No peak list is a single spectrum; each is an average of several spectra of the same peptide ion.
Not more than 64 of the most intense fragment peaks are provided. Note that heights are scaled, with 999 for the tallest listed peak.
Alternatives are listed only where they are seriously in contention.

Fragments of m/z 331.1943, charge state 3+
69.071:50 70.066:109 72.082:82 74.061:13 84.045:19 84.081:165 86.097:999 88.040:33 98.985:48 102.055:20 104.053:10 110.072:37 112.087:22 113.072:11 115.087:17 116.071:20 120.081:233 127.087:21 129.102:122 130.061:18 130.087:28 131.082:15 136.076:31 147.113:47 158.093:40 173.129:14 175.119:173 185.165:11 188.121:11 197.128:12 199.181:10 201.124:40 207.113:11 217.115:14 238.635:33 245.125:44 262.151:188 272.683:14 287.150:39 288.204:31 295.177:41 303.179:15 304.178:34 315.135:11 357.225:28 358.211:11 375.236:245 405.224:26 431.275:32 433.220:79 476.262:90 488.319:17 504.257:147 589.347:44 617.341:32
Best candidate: FREAILSR, firm, 99%
Modified residues: none
Formula: C44H74N14O12
Share of listed intensity explained: 70%
Bonds covered: 6 of 7
Protein match: Dipeptidyl carboxypeptidase (dcp, P24171)
Protein's organism: Escherichia coli
Order not fixed by the main ion series: F1-R2
Fragment ions: 175.12 -> y(1); 262.15 -> y(2); 375.24 -> y(3); 188.12 -> y(3)++; 488.32 -> y(4); 304.18 -> b(2); 433.22 -> b(3); 217.12 -> b(3)++; 504.26 -> b(4); 617.34 -> b(5); 158.09 -> y(1)-NH3; 245.13 -> y(2)-NH3; 357.23 -> y(3)-H2O; 358.21 -> y(3)-NH3; 287.15 -> b(2)-NH3; 405.22 -> a(3); 476.26 -> a(4); 589.35 -> a(5); 173.13 -> internal LS-CO; 201.12 -> internal LS; 84.05 -> Imm-E-H2O; 86.10 -> Imm-L/I; 102.06 -> Imm-E; 112.09 -> Imm-R-NH3; 120.08 -> Imm-F

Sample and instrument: Organism(s): Escherichia coli. Fragmentation: HCD.